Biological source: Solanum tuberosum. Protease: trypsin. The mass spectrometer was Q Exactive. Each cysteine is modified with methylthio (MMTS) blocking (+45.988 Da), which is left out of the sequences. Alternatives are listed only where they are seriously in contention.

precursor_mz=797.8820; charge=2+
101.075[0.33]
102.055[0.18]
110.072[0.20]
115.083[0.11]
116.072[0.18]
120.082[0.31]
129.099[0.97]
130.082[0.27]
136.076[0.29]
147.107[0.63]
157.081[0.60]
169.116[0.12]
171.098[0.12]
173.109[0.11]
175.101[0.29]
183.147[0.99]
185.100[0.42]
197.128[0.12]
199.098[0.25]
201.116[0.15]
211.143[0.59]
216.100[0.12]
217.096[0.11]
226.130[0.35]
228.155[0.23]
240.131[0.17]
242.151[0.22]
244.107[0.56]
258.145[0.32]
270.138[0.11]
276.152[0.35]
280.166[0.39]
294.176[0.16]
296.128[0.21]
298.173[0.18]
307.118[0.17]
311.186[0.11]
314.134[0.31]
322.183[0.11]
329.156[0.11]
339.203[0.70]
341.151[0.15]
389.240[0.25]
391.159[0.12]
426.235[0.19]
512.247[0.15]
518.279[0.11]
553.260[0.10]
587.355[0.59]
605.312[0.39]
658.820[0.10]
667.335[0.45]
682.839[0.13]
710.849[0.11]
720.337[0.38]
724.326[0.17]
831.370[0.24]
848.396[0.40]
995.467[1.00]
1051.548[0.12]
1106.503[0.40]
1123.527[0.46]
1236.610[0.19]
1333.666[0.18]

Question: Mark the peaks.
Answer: 995.467 is y_8; 339.203 is internal PLQ; 1123.527 is y_9; 667.335 is y_11^2; 848.396 is y_7; 1106.503 is y_9-NH3; 605.312 is y_5; 280.166 is internal SPL-H2O; 720.337 is y_6; 276.152 is y_2; 258.145 is y_2-H2O; 120.082 is F immonium; 389.240 is y_3; 831.370 is y_7-NH3; 1236.610 is y_10; 426.235 is internal SPLQ; 102.055 is E immonium; 1333.666 is y_11; 298.173 is internal SPL; 341.151 is b_4-H2O; 391.159 is internal FQD; 710.849 is y_12^2; 518.279 is y_4; 553.260 is y_9-H2O^2; 658.820 is y_11-NH3^2

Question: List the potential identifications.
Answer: {"SSSPLQFQDSEIEK": "99%"}

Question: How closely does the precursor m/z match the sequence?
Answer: Error -1.7 ppm vs. calculated m/z 797.8834.